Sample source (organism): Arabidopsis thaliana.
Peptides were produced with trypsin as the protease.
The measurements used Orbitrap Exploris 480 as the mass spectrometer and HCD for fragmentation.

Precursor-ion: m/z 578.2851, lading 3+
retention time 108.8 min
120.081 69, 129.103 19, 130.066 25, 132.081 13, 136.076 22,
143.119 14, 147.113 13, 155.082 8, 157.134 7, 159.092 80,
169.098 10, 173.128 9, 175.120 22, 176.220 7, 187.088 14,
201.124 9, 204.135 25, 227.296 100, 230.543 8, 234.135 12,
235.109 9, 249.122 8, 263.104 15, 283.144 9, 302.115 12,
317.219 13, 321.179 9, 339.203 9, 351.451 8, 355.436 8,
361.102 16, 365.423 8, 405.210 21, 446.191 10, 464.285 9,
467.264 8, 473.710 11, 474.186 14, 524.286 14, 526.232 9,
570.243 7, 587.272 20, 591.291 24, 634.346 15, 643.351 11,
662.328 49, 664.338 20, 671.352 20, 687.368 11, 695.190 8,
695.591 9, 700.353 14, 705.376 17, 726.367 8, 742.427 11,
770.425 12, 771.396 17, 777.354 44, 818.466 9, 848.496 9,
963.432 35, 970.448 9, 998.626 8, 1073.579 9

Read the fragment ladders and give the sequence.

Converting the precursor at m/z 578.2851 (3+) to neutral mass gives 1731.833 Da.

y series read C-terminus first; origin at water plus a proton (19.018):
y1 175.120: +156.102 = R
y3 405.210: +230.090 = a gap, perhaps E + T, or M + V
y4 591.291: +186.081 = W
y5 662.328: +71.037 = A
y6 777.354: +115.026 = D
y7 963.432: +186.078 = W
Final y -> MH+: 769.41 = a gap of unknown composition

Starting from a proton (1.007), the b series reads from the N-terminus:
b2 155.082: +154.075 = a gap, perhaps G + P
b4 339.203: +184.121 = a gap, perhaps A + L/I
b5 467.264: +128.061 = Q
b6 524.286: +57.022 = G
b7 671.352: +147.066 = F
b8 770.425: +99.073 = V

Reading, N- to C-terminus: <gap 154.075><gap 184.121>QGFVWDAW<gap 230.090>R (unresolved stretches are given as masses).

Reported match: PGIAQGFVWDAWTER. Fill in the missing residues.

- PG: calculated 154.074, observed 154.075
- IA: calculated 184.121, observed 184.121
- TE: calculated 230.090, observed 230.090
The peptide's calculated mass is 1731.837 Da.

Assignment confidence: 0.99
Fragment annotation:
m/z 159.09: imm. W
m/z 120.08: imm. F
m/z 662.33: y5
m/z 777.35: y6
m/z 963.43: y7
m/z 591.29: y4
m/z 175.12: y1
m/z 405.21: y3
m/z 671.35: b7
m/z 524.29: b6
m/z 770.43: b8
m/z 473.71: y7-NH3++
m/z 742.43: a8
m/z 339.20: b4
m/z 155.08: b2
m/z 467.26: b5